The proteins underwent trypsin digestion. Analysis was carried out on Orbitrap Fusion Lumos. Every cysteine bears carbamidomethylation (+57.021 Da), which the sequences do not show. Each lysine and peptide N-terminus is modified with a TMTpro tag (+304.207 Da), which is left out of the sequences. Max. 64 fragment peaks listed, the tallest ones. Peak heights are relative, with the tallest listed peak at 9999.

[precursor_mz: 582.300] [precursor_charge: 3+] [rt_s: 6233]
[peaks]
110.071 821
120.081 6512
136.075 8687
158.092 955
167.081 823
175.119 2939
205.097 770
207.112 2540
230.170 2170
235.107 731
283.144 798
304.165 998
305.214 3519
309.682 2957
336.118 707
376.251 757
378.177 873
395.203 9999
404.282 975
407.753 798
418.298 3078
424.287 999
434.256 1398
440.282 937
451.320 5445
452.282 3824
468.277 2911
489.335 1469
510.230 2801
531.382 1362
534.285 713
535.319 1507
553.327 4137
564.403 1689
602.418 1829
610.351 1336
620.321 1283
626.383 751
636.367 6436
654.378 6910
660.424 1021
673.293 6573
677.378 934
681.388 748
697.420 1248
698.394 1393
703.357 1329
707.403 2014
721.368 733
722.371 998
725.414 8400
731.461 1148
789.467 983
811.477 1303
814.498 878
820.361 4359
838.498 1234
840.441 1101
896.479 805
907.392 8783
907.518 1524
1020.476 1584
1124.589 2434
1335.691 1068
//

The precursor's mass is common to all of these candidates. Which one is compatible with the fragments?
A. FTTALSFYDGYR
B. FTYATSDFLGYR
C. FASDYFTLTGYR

A

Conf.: 99%
Identified fragments: 120.081 [Imm-F], 136.075 [Imm-Y], 158.092 [y1-NH3], 175.119 [y1], 207.112 [int SF-CO], 235.107 [int SF], 305.214 [whole tag], 336.118 [int YDG], 378.177 [y3-NH3], 395.203 [y3], 424.287 [a1], 452.282 [b1], 510.230 [y4], 535.319 [b2-H2O], 553.327 [b2], 626.383 [a3], 636.367 [b3-H2O], 654.378 [b3], 673.293 [y5], 697.420 [a4], 707.403 [b4-H2O], 725.414 [b4], 820.361 [y6], 838.498 [b5], 907.392 [y7], 907.518 [b6-H2O], 1020.476 [y8]